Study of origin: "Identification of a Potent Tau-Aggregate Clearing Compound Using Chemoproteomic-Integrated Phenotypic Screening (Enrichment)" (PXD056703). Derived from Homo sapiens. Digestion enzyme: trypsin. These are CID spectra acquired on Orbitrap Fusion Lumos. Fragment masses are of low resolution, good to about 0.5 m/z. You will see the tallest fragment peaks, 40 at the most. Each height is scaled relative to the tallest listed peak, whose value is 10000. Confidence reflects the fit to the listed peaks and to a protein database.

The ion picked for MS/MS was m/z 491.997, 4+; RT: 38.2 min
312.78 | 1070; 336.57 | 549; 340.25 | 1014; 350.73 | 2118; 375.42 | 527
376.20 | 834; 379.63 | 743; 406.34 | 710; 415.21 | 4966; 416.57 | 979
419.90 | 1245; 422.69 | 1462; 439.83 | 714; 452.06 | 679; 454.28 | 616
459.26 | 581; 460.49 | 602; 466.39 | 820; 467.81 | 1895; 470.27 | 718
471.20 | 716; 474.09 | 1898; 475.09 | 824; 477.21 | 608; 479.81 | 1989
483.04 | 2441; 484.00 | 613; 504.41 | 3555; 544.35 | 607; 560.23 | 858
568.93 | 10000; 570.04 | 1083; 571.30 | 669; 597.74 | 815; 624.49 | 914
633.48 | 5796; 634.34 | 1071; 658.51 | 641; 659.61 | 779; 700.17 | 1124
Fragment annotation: 340.25 [y3++ +FK(tmt)R] | 504.41 [y6++ +EQA] | 568.93 [y7++ +E] | 633.48 [y8++ +E] | 422.69 [y8+++] | 466.39 [y9+++ +M] | 454.28 [b4] | 700.17 [b6 +DM] | 350.73 [b6++] | 415.21 [b7++ +E] | 479.81 [b8++ +E] | 544.35 [b9++ +E]
Best match: RPAEDMEEEQAFK(tmt)R
Certainty: high
Modifications: a TMT 6/10/11-plex tag on K13; Calculated monoisotopic mass: 1963.9625 Da; Share of listed intensity explained: 57%; Bonds covered: 7 of 13; From protein: Heterogeneous nuclear ribonucleoprotein K (HNRNPK, P61978); Location: 22-35; Precursor neutral mass: 1963.959 Da